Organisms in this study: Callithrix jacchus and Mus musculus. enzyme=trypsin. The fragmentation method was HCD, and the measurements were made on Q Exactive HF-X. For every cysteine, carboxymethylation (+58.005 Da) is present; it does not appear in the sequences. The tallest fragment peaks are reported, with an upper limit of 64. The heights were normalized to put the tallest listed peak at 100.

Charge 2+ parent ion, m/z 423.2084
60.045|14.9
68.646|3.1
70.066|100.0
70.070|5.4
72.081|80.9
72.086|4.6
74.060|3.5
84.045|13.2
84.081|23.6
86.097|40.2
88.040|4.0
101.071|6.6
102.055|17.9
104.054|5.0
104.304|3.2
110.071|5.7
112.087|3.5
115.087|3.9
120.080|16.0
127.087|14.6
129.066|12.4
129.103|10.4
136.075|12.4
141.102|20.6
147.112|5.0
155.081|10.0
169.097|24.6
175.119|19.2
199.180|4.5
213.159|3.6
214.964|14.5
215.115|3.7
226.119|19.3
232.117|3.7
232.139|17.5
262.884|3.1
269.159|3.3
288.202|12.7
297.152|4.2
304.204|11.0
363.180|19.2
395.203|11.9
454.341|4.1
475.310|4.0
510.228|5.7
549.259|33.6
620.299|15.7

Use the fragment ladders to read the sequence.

In neutral form, the 2+ precursor at m/z 423.2084 has a mass of 844.402 Da.

y series (read from the C-terminus; start 19.018, water plus a proton):
y1 175.119: +156.101 = R
y2 232.139: +57.020 = G
y3 363.180: +131.041 = M
y4 549.259: +186.079 = W
y5 620.299: +71.040 = A
MH+ - last y ion: 225.11 = possibly P + Q (order not shown)

Take a proton (1.007) as the start and read the b series from the N-terminus:
b(n) 129.066: +128.059 = possibly Q, or A + G (order not shown)
b(n) 226.119: +97.053 = P
b(n) 297.152: +71.033 = A

So far the sequence reads [128.059]PAWMGR, with masses in place of the unread parts.

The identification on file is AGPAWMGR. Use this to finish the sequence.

- AG: calculated 128.059, observed 128.059
Peptide mass: 844.401 Da (calculated).

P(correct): 99%
Annotation: 70.066 imm P; 101.071 a2; 104.054 imm M; 112.087 imm R-NH3; 129.066 b2; 175.119 y1; 215.115 y2-NH3; 226.119 b3; 232.139 y2; 269.159 a4; 297.152 b4; 363.180 y3; 549.259 y4; 620.299 y5